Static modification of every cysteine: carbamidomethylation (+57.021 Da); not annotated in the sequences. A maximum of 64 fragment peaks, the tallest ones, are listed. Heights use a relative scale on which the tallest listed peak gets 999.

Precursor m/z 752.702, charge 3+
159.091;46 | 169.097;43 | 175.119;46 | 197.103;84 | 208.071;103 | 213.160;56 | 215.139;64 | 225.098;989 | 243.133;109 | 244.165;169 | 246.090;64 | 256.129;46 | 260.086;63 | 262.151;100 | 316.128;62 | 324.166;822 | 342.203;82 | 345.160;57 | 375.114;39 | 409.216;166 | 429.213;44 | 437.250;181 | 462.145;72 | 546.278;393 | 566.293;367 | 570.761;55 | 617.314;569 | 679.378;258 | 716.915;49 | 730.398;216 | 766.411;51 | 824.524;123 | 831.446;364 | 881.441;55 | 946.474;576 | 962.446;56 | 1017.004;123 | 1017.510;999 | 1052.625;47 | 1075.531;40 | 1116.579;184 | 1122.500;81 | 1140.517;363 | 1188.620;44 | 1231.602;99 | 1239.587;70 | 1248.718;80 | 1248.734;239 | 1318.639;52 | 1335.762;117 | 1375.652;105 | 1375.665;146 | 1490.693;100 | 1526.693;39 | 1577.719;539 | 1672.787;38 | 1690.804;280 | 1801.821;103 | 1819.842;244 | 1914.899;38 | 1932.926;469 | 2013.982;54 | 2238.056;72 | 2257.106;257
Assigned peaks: y1+ +R 175.12, y2+ +S 262.15, y3+ +F 409.22, y4+ +H 546.28, y5+ +A 617.31, y6+ +I 730.40, y7+ +T 831.45, y8+ +D 946.47, y9+ +A 1017.51, y10+ +V 1116.58, y11+ +D 1231.60, y12+ +S 1318.64, y13+ +G 1375.67, y14+ +D 1490.69, y15+ +S 1577.72, y16+ +I 1690.80, y17+ +E 1819.84, y18+ +L 1932.93, b2+ +SH 225.10, b3+ +V 324.17, b4+ +L 437.25, b5+ +E 566.29, b6+ +I 679.38, b7+ +S 766.41, b8+ +D 881.44, b11+ +GSD 1140.52, b11++ 570.76, b12+ +V 1239.59, b15+ +ADT 1526.69, y16-H2O+ 1672.79, y17-H2O+ 1801.82, y19-H2O+ 2013.98, b11-H2O+ 1122.50, a2+ 197.10, internal-VL 213.16, internal-TI 215.14, internal-LE 243.13, internal-SDG 260.09, internal-VLE 342.20, internal-DGSD 375.11
Likeliest peptide: SHVLEISDGSDVADTIAHFSR (confident, 99%)
Formula: C96H150N28O35
Theoretical neutral mass: 2255.0818 Da
Matched intensity: 82%
Cleavages seen: 19 of 20
Observed mass: 2255.084 Da

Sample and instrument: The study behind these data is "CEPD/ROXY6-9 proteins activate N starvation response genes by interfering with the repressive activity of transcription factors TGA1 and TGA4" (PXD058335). The specimen is from Arabidopsis thaliana. Experimental condition: strain: Col-0; material: root; treatment: biotin 150 µM, 1 h; extract: streptavidin pull-down of biotinylated proteins. Protein cleavage by trypsin. The experiment used Q Exactive HF as its mass spectrometer. Processing: isotope clusters collapsed and converted to charge 1; other peaks left as measured.